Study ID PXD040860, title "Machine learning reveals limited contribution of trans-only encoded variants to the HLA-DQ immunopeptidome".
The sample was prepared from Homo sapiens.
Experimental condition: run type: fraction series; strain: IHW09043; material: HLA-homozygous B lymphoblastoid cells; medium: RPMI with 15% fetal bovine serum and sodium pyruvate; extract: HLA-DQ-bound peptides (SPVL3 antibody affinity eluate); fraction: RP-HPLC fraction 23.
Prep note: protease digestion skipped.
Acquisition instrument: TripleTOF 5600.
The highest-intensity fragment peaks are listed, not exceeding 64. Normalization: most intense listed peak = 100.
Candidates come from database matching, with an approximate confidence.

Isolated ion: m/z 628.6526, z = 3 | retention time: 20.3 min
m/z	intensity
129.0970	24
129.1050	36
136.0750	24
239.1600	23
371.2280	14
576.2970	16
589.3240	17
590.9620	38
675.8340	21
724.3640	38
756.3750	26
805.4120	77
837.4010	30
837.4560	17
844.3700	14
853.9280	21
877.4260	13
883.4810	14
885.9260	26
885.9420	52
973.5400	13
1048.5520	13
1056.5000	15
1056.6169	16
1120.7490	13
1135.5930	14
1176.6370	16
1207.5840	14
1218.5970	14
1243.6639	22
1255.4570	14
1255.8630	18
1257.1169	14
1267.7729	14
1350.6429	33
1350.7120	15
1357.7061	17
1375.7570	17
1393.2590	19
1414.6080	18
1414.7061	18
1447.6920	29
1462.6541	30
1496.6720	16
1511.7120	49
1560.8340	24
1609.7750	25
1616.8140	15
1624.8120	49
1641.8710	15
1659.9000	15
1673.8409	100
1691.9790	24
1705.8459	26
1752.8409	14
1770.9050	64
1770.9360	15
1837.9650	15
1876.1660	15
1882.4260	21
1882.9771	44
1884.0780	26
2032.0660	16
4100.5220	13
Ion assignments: 877.4260 = y(9)-H2O, 1350.6429 = y(14), 1447.6920 = b(14), 1673.8409 = y(17), 1752.8409 = b(17), 1770.9050 = y(18)
Peptide call: LPPEPGPFPGIVDMFGTGG-(amid)
Estimated probability: 90%
Modified residues: amidation on the C-terminus | Molecular formula: C88H130N20O24S | Monoisotopic mass: 1882.9288 Da | Mass error: +3.8 ppm | Share of listed intensity explained: 16% | Backbone bonds with an ion: 5 of 18 | Order taken from the database: P3-P5, G6-M14, F15-T17, G18-G19